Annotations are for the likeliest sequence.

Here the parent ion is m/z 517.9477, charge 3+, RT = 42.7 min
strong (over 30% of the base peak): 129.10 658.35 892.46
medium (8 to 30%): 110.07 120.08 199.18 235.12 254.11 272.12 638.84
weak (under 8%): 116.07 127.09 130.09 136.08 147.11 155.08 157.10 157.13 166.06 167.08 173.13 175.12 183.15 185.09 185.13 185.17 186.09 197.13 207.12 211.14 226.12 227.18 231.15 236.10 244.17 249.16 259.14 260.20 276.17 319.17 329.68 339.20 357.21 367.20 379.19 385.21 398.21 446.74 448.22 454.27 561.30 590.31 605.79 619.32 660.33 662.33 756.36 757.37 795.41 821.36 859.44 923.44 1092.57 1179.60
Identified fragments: 175.12 y1 +R, 319.17 y3 +GS, 448.22 y4 +E, 561.30 y5 +L, 658.35 y6 +P, 329.68 y6^2, 795.41 y7 +H, 398.21 y7^2, 892.46 y8 +P, 446.74 y8^2, 1092.57 y10 +SL, 590.31 y11^2 +S, 638.84 y12^2 +P, 276.17 b2 +FK, 259.14 b2-NH3, 254.11 internal PSS-H2O, 272.12 internal PSS, 385.21 internal PSSL, 619.32 internal PSSLPH, 110.07 Imm-H, 120.08 Imm-F
Match: FKPSSLPHPLEGSR
Chance of being right: 99%
Mods: none
Monoisotopic mass: 1550.8205 Da
Precursor error: +0.5 ppm
Source protein: Opioid growth factor receptor (OGFR, Q9NZT2)
Residues: 295-308
Species: Homo sapiens
Residues the ladder does not order: F1-K2, S5-L6, G12-S13

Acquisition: The biological source of the sample is Homo sapiens. Recorded for this sample: strain: VCaP; material: prostate cancer cell line. Digest: trypsin. Run on Q Exactive Plus, fragmented with HCD.